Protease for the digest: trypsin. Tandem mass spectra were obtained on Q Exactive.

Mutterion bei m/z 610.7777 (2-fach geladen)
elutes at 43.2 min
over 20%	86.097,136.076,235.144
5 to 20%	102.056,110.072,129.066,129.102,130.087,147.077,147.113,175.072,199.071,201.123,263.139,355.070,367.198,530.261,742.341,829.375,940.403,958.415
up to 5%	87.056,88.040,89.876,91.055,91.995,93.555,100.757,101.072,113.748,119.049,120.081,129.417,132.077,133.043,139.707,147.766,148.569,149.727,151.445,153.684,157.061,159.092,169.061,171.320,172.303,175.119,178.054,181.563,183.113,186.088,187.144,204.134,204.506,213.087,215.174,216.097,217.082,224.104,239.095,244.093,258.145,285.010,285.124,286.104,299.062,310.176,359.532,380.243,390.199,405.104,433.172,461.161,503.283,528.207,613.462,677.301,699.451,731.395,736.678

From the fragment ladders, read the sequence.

The neutral mass calculated from the precursor m/z 610.7777 and charge 2+ is 1219.541 Da.

From the C-terminus, the y series, with water plus one proton (19.018) as its origin:
y1 147.113: +128.095 = K
y2 310.176: +163.063 = Y
y3 367.198: +57.022 = G
y4 530.261: +163.063 = Y
y6 742.341: +212.080 = possibly D + P
y7 829.375: +87.034 = S
y8 958.415: +129.040 = E
From the last y ion to the whole peptide (MH+): 262.13 = possibly V + Y

Putting the steps together: <gap 262.13>ES<gap 212.080>YGYK. This is not a full sequence.

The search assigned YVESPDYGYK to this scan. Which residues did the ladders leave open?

- YV: calculated 262.132, observed 262.13
- PD: calculated 212.080, observed 212.080
Its calculated mass is 1219.540 Da, and the precursor gives 1219.541.

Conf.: very strong
Fragment assignments: 88.040: imm. D; 102.056: imm. E; 129.102: y1-H2O; 130.087: y1-NH3; 136.076: imm. Y; 147.113: y1; 199.071: internal ES-H2O; 213.087: internal PD; 217.082: internal ES; 235.144: a2; 263.139: b2; 310.176: y2; 367.198: y3; 433.172: internal PDYG; 530.261: y4; 742.341: y6; 829.375: y7; 940.403: y8-H2O; 958.415: y8